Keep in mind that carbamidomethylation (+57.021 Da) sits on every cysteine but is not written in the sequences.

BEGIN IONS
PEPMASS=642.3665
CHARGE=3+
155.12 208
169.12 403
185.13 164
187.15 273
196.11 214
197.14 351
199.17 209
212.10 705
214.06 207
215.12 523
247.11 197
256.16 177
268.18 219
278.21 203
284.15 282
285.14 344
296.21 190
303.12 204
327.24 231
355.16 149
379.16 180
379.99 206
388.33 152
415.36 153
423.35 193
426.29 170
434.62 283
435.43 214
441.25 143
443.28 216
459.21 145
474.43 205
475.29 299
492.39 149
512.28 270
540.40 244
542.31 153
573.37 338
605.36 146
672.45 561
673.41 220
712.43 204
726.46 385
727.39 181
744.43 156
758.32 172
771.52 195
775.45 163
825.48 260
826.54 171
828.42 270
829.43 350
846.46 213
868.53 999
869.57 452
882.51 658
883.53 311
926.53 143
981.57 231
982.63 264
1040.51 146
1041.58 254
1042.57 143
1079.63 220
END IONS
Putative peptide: QK(+8.01)LNPADAPNPVVFVATK(+8.01) (very high, 99%)
Elemental formula: C75[13C]12H141N19[15N]4O25
Calculated monoisotopic mass: 1924.0753 Da
Precursor mass error: +1.2 ppm
Bond coverage: 11 of 17
Organism: Homo sapiens
Measured neutral mass: 1924.078 Da
Residues the ladder does not order: Q1-D7
Ion assignments:
| m/z | ion |
|---|---|
| 155.12 | y1 |
| 256.16 | y2 |
| 327.24 | y3 |
| 388.33 | b7++ |
| 426.29 | y4 |
| 475.29 | b4-NH3 |
| 540.40 | y10++ |
| 573.37 | y5 |
| 672.45 | y6 |
| 673.41 | y6 M+1 |
| 771.52 | y7 |
| 775.45 | b7 |
| 828.42 | b8-H2O |
| 829.43 | b8-NH3 |
| 846.46 | b8 |
| 868.53 | y8 |
| 869.57 | y8 M+1 |
| 982.63 | y9 |
| 1079.63 | y10 |

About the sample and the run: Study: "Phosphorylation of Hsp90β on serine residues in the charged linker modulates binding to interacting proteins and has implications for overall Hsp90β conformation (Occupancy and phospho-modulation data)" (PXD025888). The sample comes from Homo sapiens. MS/MS acquired on Orbitrap Fusion. Fragment m/z values are accurate only to about 0.5.